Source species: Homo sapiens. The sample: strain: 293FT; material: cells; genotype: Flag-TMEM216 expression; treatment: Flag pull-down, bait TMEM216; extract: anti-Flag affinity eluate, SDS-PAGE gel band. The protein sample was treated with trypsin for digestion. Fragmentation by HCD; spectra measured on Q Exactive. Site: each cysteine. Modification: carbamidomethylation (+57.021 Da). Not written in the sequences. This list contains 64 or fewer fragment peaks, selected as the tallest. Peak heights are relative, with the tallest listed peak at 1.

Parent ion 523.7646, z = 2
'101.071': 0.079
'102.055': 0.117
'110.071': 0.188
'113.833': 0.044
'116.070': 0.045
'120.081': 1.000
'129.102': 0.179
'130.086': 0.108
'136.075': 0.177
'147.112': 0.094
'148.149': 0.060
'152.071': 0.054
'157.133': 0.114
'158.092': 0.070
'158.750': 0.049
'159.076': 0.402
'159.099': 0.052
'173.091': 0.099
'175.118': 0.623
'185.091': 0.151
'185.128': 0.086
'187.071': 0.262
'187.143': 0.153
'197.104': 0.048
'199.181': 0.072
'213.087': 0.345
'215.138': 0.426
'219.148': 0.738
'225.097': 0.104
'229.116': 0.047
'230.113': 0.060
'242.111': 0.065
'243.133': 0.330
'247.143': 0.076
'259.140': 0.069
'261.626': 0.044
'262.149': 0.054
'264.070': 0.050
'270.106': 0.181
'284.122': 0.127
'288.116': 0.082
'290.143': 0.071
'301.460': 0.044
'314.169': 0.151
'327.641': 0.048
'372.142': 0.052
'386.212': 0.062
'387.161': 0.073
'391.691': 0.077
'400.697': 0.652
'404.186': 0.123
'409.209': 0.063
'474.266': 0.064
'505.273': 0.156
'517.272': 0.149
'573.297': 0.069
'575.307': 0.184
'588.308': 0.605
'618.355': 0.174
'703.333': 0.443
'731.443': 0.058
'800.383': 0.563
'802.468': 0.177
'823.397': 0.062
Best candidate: FVPDALNDR
Conf.: 0.99
Mods: none
Molecular formula: C46H71N13O15
Monoisotopic mass: 1045.5193 Da
Error: -4.4 ppm
Matched intensity: 61%
Cleavages seen: 7 of 8
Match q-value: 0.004
Taxon: Homo sapiens
Order not fixed by the main ion series: F1-V2
Explained peaks:
'101.071': 0.079 [?]
'102.055': 0.117 [?]
'110.071': 0.188 [?]
'113.833': 0.044 [?]
'116.070': 0.045 [?]
'120.081': 1.000 [immonium F]
'129.102': 0.179 [?]
'130.086': 0.108 [?]
'136.075': 0.177 [?]
'147.112': 0.094 [?]
'148.149': 0.060 [?]
'152.071': 0.054 [?]
'157.133': 0.114 [internal-AL-CO]
'158.092': 0.070 [y1-NH3]
'158.750': 0.049 [?]
'159.076': 0.402 [internal-DA-CO]
'159.099': 0.052 [?]
'173.091': 0.099 [?]
'175.118': 0.623 [y1]
'185.091': 0.151 [internal-PD-CO]
'185.128': 0.086 [internal-AL]
'187.071': 0.262 [internal-DA]
'187.143': 0.153 [?]
'197.104': 0.048 [?]
'199.181': 0.072 [?]
'213.087': 0.345 [internal-PD]
'215.138': 0.426 [?]
'219.148': 0.738 [a2]
'225.097': 0.104 [?]
'229.116': 0.047 [?]
'230.113': 0.060 [?]
'242.111': 0.065 [?]
'243.133': 0.330 [?]
'247.143': 0.076 [b2]
'259.140': 0.069 [y4^2]
'261.626': 0.044 [?]
'262.149': 0.054 [?]
'264.070': 0.050 [?]
'270.106': 0.181 [?]
'284.122': 0.127 [internal-PDA]
'288.116': 0.082 [?]
'290.143': 0.071 [y2]
'301.460': 0.044 [?]
'314.169': 0.151 [?]
'327.641': 0.048 [?]
'372.142': 0.052 [?]
'386.212': 0.062 [?]
'387.161': 0.073 [y3-NH3]
'391.691': 0.077 [y7-H2O^2]
'400.697': 0.652 [y7^2]
'404.186': 0.123 [y3]
'409.209': 0.063 [?]
'474.266': 0.064 [?]
'505.273': 0.156 [?]
'517.272': 0.149 [y4]
'573.297': 0.069 [?]
'575.307': 0.184 [?]
'588.308': 0.605 [y5]
'618.355': 0.174 [?]
'703.333': 0.443 [y6]
'731.443': 0.058 [?]
'800.383': 0.563 [y7]
'802.468': 0.177 [?]
'823.397': 0.062 [?]